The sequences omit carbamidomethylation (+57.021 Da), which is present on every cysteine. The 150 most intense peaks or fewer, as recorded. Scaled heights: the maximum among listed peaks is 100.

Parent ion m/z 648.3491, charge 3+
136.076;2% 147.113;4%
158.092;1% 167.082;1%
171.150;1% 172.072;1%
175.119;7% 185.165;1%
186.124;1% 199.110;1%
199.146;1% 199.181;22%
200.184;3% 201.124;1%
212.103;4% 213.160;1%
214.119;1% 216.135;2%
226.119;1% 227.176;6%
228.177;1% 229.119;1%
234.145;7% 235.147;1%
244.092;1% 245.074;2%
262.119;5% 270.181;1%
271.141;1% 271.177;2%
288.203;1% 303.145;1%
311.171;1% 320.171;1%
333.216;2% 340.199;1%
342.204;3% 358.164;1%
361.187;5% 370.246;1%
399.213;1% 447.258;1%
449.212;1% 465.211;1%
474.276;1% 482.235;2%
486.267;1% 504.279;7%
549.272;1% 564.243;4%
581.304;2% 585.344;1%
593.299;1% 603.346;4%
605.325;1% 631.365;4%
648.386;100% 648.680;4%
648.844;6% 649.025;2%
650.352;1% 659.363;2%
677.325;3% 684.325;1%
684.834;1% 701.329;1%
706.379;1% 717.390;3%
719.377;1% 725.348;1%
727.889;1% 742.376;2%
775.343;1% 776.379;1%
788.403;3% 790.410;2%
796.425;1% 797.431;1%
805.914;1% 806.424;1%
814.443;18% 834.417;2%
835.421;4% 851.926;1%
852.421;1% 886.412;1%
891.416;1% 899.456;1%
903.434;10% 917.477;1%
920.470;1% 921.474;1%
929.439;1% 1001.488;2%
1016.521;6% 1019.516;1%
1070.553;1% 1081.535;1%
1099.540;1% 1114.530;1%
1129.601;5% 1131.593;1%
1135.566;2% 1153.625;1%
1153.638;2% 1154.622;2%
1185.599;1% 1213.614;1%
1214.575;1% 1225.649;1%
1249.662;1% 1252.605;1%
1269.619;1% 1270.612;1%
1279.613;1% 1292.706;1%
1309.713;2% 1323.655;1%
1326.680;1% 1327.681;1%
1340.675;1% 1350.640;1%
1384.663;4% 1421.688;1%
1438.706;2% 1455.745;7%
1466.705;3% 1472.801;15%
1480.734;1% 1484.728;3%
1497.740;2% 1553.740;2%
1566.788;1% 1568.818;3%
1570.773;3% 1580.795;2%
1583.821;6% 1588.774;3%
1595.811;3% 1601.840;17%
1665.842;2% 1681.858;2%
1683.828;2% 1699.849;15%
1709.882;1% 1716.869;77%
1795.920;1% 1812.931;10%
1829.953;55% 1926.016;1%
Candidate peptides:
1) ILDEYRPNKPNVGNVSK - confident, 99%
Chemical formula: C85H139N25O27; Monoisotopic mass: 1942.0272 Da; Mass error: -0.9 ppm; Matched intensity: 54%; Bond coverage: 13 of 16; Source protein: Biotin carboxylase (SMACR_09567, A0A8S8ZG96); Location: 979-995; Observed mass: 1942.025 Da; Order not fixed by the main ion series: Y5-R6, P7-K9
Identified fragments: 147.113: y1, 234.145: y2, 333.216: y3, 447.258: y4, 504.279: y5, 603.346: y6, 717.390: y7, 814.443: y8, 1153.638: y11, 1472.801: y13, 1601.840: y14, 1716.869: y15, 1829.953: y16, 227.176: b2, 342.204: b3, 790.410: b6, 1129.601: b9, 805.914: b14(2+), 216.135: y2-H2O, 486.267: y5-H2O, 796.425: y8-H2O, 399.213: y8-NH3(2+), 1292.706: y12-NH3, 1583.821: y14-H2O, 1699.849: y15-NH3, 1812.931: y16-NH3, 199.181: a2, 172.072: int. GN, 186.124: int. NV-CO, 201.124: int. LD-CO, 212.103: int. PN, 214.119: int. NV, 229.119: int. LD, 271.141: int. NVG, 311.171: int. PNV, 320.171: int. YR, 340.199: int. PNK, 358.164: int. LDE, 449.212: int. EYR, 482.235: int. PNVGN, 564.243: int. DEYR, 581.304: int. PNVGNV, 136.076: imm(Y), 200.184: a2 M+1, 228.177: b2 M+1, 235.147: y2 M+1

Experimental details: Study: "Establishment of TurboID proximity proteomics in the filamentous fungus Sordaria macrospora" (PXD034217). Sample: Sordaria macrospora. Mycelium ground in liquid nitrogen, lysed, SDS-denatured; biotinylated proteins enriched on Strep-Tactin Sepharose, short SDS-PAGE, in-gel trypsin digest, C18 StageTips; nanoLC C18 50 cm, Q Exactive HF, HCD, label-free quantification (MaxQuant). Conditions of this sample: material: mycelium; medium: Sordaria Westergaard's medium with 50 nM biotin and 40 mg/L arginine; time: 4 days growth; treatment: biotin boost 10 µM, 30 min; extract: biotin affinity purification (Strep-Tactin). Protein cleavage by trypsin. Instrument | Q Exactive HF. Fragment peaks have been charge-reduced to 1+ wherever their charge could be determined.